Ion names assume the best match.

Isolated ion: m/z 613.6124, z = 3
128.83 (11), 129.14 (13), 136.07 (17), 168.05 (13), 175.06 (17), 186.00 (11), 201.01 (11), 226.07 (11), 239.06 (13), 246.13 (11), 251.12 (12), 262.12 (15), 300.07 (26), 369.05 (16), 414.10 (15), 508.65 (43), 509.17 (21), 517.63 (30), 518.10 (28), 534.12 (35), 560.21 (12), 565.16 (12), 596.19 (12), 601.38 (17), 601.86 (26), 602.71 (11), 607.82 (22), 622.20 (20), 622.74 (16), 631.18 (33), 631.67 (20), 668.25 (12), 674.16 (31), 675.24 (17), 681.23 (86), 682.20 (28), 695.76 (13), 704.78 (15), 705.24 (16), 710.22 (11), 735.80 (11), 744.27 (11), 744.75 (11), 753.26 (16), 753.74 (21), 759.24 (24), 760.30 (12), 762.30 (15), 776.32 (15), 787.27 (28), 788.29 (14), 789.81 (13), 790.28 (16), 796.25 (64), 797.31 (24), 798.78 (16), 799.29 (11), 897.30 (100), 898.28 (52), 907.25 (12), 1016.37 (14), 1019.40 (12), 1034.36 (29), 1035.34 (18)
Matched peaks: 175.06 is y1, 186.00 is b2, 239.06 is y4 2+, 414.10 is b4-NH3, 508.65 is y9-H2O 2+ or y14 3+, 517.63 is y9 2+, 534.12 is y5, 607.82 is prec-H2O 3+, 631.18 is y12 2+, 674.16 is b7-H2O, 675.24 is b7-H2O M+1, 681.23 is y6, 682.20 is y6 M+1, 705.24 is y13 2+, 762.30 is y14 2+, 787.27 is b8-H2O, 788.29 is b8-H2O M+1, 796.25 is y7, 797.31 is y7 M+1, 897.30 is y8, 898.28 is y8 M+1, 1034.36 is y9, 1035.34 is y9 M+1
Peptide: QGMNFGGLHTDFGNSTR (confidence 99%)
Modified residues: none
Theoretical neutral mass: 1837.8166 Da
Precursor mass error: -0.7 ppm
Share of listed intensity explained: 54%
Backbone bonds with an ion: 11 of 16
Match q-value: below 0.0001
Protein match: DegT/DnrJ/EryC1/StrS aminotransferase (Tery_4955, Q10V55)
Location: 225-241
Taxon: Trichodesmium erythraeum
Order not shown by the fragments: Q1-G2, G6-L8, N14-T16

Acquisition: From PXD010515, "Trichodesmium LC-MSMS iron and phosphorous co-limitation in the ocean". Source organism: Trichodesmium erythraeum IMS101. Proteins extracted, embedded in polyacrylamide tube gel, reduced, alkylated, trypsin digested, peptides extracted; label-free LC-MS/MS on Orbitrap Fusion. Conditions of this sample: strain: IMS101. The digesting enzyme was trypsin. Tandem mass spectra were obtained on Orbitrap Fusion. The fragment scans are low resolution (about ±0.5 m/z).